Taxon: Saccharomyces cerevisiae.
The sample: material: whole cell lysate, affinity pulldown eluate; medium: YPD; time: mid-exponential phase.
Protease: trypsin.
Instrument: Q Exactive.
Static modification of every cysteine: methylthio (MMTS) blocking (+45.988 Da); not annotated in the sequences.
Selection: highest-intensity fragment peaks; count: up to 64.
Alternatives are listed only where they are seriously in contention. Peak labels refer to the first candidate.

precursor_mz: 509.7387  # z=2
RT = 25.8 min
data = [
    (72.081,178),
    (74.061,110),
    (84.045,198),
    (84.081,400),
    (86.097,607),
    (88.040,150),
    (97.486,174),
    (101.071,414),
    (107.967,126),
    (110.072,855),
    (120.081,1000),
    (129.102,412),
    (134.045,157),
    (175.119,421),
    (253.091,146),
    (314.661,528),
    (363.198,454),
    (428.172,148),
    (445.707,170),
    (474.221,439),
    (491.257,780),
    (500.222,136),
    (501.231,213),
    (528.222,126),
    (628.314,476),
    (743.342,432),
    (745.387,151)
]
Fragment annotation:
mz,ion
74.061,immonium T
84.045,immonium Q-17
88.040,immonium D
101.071,a(2)
110.072,immonium H
120.081,immonium F
175.119,y(1)
253.091,internal DH
314.661,y(5)^2+
363.198,y(3)
445.707,y(7)^2+
474.221,y(8)^2+
491.257,y(4)
500.222,a(5)
528.222,b(5)
628.314,y(5)
743.342,y(6)
Putative peptide: AGFDHQTSR
Confidence: 99%
PTMs: none
Elemental formula: C42H63N15O15
Calculated mass: 1017.4628 Da
Backbone bonds with an ion: 7 of 8
Protein match: Chromatin structure-remodeling complex protein RSC30 (RSC30, P38781)
Location: 264-272
Precursor neutral mass: 1017.463 Da